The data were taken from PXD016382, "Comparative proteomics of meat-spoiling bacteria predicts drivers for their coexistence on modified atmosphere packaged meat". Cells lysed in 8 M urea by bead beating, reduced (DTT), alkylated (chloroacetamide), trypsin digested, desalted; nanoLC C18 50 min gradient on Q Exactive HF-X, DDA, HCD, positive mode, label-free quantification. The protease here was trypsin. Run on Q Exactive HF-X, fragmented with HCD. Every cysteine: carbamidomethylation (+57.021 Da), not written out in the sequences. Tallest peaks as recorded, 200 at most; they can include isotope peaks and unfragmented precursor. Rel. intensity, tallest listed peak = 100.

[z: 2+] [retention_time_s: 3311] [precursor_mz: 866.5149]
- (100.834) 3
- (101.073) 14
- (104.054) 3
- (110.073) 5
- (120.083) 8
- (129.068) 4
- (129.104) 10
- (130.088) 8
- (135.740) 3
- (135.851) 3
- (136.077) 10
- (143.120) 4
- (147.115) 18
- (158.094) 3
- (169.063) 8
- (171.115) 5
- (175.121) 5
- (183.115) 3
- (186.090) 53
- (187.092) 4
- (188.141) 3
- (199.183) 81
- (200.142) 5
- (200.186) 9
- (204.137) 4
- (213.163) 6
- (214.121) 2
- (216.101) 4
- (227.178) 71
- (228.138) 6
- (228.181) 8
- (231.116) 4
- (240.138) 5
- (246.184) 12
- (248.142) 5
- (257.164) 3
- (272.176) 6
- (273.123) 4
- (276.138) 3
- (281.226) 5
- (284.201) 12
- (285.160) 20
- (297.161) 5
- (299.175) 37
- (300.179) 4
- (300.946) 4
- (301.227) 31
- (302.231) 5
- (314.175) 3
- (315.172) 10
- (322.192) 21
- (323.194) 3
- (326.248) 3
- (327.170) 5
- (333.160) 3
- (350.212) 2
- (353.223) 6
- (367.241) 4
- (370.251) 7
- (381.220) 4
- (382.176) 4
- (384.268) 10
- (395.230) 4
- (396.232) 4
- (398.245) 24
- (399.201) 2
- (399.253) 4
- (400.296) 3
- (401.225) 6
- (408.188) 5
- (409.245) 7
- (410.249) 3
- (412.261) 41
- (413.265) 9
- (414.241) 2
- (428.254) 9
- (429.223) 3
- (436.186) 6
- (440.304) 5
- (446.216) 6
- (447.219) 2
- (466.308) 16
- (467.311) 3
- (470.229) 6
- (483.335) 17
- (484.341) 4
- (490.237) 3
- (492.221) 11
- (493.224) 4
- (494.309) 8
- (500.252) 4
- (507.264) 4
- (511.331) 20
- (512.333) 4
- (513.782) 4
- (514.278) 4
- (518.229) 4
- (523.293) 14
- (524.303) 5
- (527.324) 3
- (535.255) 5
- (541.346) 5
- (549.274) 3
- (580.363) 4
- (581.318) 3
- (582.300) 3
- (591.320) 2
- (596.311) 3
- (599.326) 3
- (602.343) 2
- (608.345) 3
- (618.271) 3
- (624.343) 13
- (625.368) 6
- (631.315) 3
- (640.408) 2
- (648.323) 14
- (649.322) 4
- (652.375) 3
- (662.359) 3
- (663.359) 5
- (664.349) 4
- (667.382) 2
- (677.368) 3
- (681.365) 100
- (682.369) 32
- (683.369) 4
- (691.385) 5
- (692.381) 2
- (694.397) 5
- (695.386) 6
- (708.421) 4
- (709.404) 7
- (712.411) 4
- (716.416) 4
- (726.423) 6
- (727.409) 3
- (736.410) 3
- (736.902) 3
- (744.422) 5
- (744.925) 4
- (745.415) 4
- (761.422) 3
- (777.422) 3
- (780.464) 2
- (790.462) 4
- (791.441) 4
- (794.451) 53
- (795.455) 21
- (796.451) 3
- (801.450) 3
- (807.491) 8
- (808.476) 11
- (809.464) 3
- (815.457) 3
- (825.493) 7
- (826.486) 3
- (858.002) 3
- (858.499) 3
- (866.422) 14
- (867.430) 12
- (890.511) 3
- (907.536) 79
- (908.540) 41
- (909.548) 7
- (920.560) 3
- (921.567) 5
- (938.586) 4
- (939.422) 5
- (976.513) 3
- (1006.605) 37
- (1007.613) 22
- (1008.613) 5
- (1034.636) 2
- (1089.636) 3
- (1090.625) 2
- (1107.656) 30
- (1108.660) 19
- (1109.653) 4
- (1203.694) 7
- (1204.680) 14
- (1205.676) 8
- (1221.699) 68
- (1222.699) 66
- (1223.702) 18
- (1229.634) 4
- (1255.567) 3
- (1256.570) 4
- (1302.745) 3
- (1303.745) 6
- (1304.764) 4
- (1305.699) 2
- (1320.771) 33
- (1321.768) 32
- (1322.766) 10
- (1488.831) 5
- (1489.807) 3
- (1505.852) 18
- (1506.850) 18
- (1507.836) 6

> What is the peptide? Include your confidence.
LLGQVNTVLIGTNYVK
Estimated probability: 0.99
Close rivals: -

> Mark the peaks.
101.073 (imm. Q); 129.104 (y1-H2O); 130.088 (y1-NH3); 136.077 (imm. Y); 143.120 (internal LG-CO); 147.115 (y1); 158.094 (internal GQ-CO); 171.115 (internal LG); 186.090 (internal GQ); 187.092 (internal GQ 13C); 199.183 (a2); 200.142 (internal QV-CO); 200.186 (a2 13C); 213.163 (internal VL); 214.121 (internal VN); 216.101 (internal NT); 227.178 (b2); 228.138 (internal QV); 228.181 (b2 13C); 246.184 (y2); 273.123 (internal GTN); 284.201 (b3); 285.160 (internal GQV); 297.161 (internal VNT-H2O); 299.175 (internal LGQ); 300.179 (internal LGQ 13C); 315.172 (internal VNT); 326.248 (internal VLI); 384.268 (a4); 395.230 (b4-NH3); 398.245 (internal LGQV); 399.201 (internal GQVN); 409.245 (y3); 410.249 (y3 13C); 412.261 (b4); 413.265 (b4 13C); 414.241 (internal VNTV); 428.254 (internal NTVL); 436.186 (internal GTNY); 483.335 (a5); 484.341 (a5 13C); 494.309 (b5-NH3); 511.331 (b5); 512.333 (b5 13C); 523.293 (y4); 602.343 (y11-H2O^2+); 608.345 (b6-NH3); 624.343 (y5); 652.375 (y12-NH3^2+); 663.359 (y6-H2O); 681.365 (y6); 682.369 (y6 13C); 683.369 (y6 13C2); 709.404 (b7-NH3); 726.423 (b7); 744.422 (y14-H2O^2+); 744.925 (y14-H2O^2+ 13C); 777.422 (y7-NH3); 794.451 (y7); 795.455 (y7 13C); 796.451 (y7 13C2); 807.491 (b8-H2O); 825.493 (b8); 858.002 (prec-NH3^2+); 858.499 (prec-NH3^2+ 13C); 890.511 (y8-NH3); 907.536 (y8); 908.540 (y8 13C); 909.548 (y8 13C2); 920.560 (b9-H2O); 938.586 (b9); 1006.605 (y9); 1007.613 (y9 13C); 1008.613 (y9 13C2); 1034.636 (b10-NH3); 1089.636 (y10-H2O); 1090.625 (y10-NH3); 1107.656 (y10); 1108.660 (y10 13C); 1203.694 (y11-H2O); 1204.680 (y11-NH3); 1205.676 (y11-NH3 13C); 1221.699 (y11); 1222.699 (y11 13C); 1223.702 (y11 13C2); 1303.745 (y12-NH3); 1320.771 (y12); 1321.768 (y12 13C); 1322.766 (y12 13C2); 1488.831 (y14-NH3); 1505.852 (y14); 1506.850 (y14 13C)

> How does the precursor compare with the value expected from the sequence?
Calculation gives m/z 866.5038, hence an error of +12.8 ppm.